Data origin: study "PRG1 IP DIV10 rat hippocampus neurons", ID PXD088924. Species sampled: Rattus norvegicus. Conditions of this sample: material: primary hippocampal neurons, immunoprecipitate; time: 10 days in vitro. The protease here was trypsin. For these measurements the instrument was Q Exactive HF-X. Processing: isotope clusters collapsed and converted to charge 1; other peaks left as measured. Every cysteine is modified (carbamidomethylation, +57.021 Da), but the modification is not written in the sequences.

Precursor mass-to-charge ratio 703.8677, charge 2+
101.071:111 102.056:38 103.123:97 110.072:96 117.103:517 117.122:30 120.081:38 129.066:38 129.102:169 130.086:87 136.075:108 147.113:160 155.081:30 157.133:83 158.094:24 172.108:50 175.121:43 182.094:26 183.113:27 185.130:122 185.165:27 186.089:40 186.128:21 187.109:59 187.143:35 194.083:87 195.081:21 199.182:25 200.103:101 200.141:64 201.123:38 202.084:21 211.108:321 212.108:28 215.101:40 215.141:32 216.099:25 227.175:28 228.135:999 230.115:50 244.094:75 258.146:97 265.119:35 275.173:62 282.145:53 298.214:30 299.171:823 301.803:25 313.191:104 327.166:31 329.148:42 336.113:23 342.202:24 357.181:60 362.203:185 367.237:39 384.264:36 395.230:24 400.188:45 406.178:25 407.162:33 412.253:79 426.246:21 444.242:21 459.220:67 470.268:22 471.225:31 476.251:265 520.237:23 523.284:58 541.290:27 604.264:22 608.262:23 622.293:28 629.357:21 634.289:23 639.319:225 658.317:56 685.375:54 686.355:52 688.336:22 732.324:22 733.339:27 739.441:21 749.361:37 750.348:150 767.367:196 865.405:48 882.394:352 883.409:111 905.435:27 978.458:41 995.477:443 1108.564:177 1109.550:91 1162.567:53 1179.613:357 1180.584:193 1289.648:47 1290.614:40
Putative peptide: VQALLDQYNSQK, 0.99
Mods: none; Formula: C61H99N17O21; Precursor mass error: +0.5 ppm; Explained intensity: 68%; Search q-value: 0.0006; Source protein: Catalase (Cat, P04762); Protein positions: 493-504; Taxon: Rattus norvegicus; Residues the ladder does not order: V1-Q2
Peak annotations: 101.071 immonium Q, 129.102 y1-H2O, 130.086 y1-NH3, 136.075 immonium Y, 147.113 y1, 157.133 AL-CO internal, 172.108 QA-CO internal, 185.130 AL internal, 199.182 LL-CO internal, 200.103 QA internal, 200.141 a2, 202.084 NS internal, 211.108 b2-NH3, 216.099 SQ internal, 227.175 LL internal, 228.135 b2, 244.094 DQ internal, 258.146 y2-NH3, 275.173 y2, 282.145 b3-NH3, 298.214 ALL internal, 299.171 b3, 342.202 LLD internal, 362.203 y3, 395.230 b4-NH3, 412.253 b4, 459.220 y4-NH3, 476.251 y4, 520.237 LDQY internal, 639.319 y5, 749.361 y6-H2O, 750.348 y6-NH3, 767.367 y6, 882.394 y7, 978.458 y8-NH3, 995.477 y8, 1108.564 y9, 1162.567 y10-NH3, 1179.613 y10, 1289.648 y11-H2O